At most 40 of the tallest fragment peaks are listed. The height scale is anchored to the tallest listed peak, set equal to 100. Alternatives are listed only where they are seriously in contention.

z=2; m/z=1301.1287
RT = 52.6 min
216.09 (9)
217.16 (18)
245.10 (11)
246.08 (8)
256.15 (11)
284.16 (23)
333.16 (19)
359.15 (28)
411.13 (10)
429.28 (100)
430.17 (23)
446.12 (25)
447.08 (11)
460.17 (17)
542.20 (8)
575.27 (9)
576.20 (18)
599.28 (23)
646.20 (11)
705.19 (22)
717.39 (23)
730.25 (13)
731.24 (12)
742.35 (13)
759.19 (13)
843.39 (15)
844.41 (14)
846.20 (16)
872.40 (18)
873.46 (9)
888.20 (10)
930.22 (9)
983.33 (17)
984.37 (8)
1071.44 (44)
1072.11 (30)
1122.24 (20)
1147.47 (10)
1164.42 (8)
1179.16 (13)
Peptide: MINTPWYEEPIPFHEAAEIGTR (secure)
Molecular formula: C119H173N29O35S | Theoretical neutral mass: 2600.2370 Da | Mass error: +2.3 ppm | Share of listed intensity explained: 56% | Cleavages seen: 10 of 21 | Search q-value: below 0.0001 | Protein: Stage IV sporulation protein A (spoIVA, P35149) | Precursor neutral mass: 2600.243 Da
Ions assigned: 429.28 y4-NH3; 1071.44 y18 2+; 359.15 b3; 446.12 y4; 430.17 y4-NH3 13C; 717.39 y7; 1122.24 y19 2+; 333.16 y3; 217.16 a2; 460.17 b4; 983.33 y9; 1179.16 y20 2+; 646.20 y6; 245.10 b2; 1147.47 b9-NH3; 575.27 y5; 1164.42 b9; 984.37 y9 13C

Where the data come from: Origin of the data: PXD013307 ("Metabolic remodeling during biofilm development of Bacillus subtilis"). The sample was obtained from Bacillus subtilis subsp. subtilis NCIB 3610 = ATCC 6051 = DSM 10. The sample: strain: NCIB 3610; material: pellicle biofilm cells; time: 28 h. The protease here was trypsin. Acquired with HCD fragmentation. Fragment m/z values are accurate only to about 0.5.